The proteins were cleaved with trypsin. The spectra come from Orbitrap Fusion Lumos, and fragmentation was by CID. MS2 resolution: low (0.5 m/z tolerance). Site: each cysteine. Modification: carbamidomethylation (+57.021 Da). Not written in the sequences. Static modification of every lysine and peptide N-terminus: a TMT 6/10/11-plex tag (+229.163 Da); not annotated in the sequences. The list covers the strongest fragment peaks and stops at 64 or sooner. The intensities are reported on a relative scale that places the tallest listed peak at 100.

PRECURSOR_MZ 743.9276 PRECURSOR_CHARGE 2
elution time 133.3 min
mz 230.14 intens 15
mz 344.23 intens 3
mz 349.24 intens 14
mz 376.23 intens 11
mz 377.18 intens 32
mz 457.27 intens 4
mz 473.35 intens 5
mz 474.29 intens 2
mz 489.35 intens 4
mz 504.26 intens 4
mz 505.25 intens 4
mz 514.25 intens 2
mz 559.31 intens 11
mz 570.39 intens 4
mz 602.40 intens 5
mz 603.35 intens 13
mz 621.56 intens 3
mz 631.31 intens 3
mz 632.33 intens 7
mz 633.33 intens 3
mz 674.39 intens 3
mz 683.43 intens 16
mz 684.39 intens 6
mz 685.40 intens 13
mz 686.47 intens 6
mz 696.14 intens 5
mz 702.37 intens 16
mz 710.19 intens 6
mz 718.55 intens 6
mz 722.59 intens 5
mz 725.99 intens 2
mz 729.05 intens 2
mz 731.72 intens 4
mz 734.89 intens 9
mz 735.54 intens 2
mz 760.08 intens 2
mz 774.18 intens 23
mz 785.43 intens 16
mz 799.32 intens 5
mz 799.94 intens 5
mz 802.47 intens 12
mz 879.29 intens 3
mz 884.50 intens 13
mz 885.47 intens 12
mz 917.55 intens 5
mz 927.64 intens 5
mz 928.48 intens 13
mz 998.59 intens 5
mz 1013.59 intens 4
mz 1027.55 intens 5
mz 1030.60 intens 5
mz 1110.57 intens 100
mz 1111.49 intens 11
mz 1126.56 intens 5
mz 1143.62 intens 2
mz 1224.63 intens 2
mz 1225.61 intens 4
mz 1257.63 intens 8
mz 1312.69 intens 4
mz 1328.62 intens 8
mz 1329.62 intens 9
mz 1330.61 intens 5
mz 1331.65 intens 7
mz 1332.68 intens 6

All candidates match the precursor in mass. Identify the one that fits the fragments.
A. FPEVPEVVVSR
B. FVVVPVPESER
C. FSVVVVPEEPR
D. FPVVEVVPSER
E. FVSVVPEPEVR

FPEVPEVVVSR, option A.

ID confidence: confident, 99%
Ion assignments: y10 (1110.57) | b1 (377.18) | b4 (702.37) | y7 (785.43) | a1 (349.24) | b6 (928.48) | b3 (603.35) | b4-NH3 (685.40) | y8 (884.50) | y10 isotope (1111.49) | y5 (559.31) | prec-H2O 2+ (734.89) | b4-NH3 isotope (686.47) | b7 (1027.55) | b8 (1126.56) | b5 (799.32) | y9 (1013.59) | b9 (1225.61) | b2-NH3 (457.27) | b10 (1312.69) | y3-NH3 (344.23) | a4 (674.39) | b2 (474.29)